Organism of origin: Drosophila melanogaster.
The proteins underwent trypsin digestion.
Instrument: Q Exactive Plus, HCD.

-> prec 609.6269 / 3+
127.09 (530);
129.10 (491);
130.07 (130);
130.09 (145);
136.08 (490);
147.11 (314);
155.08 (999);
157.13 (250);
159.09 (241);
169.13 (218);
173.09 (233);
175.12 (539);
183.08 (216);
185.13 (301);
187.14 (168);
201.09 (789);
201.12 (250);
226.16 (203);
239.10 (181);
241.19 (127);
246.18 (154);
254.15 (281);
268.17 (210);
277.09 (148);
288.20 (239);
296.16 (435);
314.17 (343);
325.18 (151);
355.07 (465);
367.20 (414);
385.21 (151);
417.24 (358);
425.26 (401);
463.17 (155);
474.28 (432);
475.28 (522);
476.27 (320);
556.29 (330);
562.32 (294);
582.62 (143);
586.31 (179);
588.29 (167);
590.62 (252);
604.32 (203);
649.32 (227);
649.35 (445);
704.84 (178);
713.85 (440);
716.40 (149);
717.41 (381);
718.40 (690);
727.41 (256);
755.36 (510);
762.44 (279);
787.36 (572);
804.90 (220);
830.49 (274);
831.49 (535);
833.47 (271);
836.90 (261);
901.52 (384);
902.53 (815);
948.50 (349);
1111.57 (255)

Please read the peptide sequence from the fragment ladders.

Given a precursor m/z of 609.6269 and a charge of 3+, the neutral mass equals 1825.859 Da.

For the y series, read from the C-terminus and start from water plus a proton (19.018):
y1 175.12: +156.10 = R
y2 288.20: +113.08 = L/I
y3 425.26: +137.06 = H
y4 562.32: +137.06 = H
y5 649.35: +87.03 = S
y6 762.44: +113.09 = L/I
y7 833.47: +71.03 = A
y8 948.50: +115.03 = D
y9 1111.57: +163.07 = Y
Difference between MH+ and the last y ion: 715.30 = an unassigned stretch

Series: b; read from: N-terminus; start: a proton (1.007):
b2 155.08: +154.07 = a gap that may be G + P (this step gives no order)
b3 254.15: +99.07 = V

The complement of y 1111.57 lies 462.15 from b 254.15: an unassigned stretch

So far the sequence reads [154.07]V[462.15]YDALSHHLR, with masses in place of the unread parts. L stands for leucine or isoleucine, which have the same mass.

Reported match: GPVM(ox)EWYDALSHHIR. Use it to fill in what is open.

154.07 = GP (calculated 154.074)
462.15 = M(ox)EW (calculated 462.157)
Peptide mass: 1825.857 Da (calculated).

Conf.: 99%
Explained peaks: [(127.09, "a2"), (136.08, "imm. Y"), (155.08, "b2"), (159.09, "imm. W"), (175.12, "y1"), (226.16, "a3"), (254.15, "b3"), (288.20, "y2"), (325.18, "y5 2+"), (417.24, "y7 2+"), (425.26, "y3"), (463.17, "M(ox)EW internal"), (556.29, "y9 2+"), (562.32, "y4"), (588.29, "precursor-CH4SO 3+"), (590.62, "y14 3+"), (649.32, "y10 2+"), (649.35, "y5"), (704.84, "y11-H2O 2+"), (713.85, "y11 2+"), (755.36, "y12-CH4SO 2+"), (762.44, "y6"), (787.36, "y12 2+"), (804.90, "y13-CH4SO 2+"), (833.47, "y7"), (836.90, "y13 2+"), (948.50, "y8"), (1111.57, "y9")]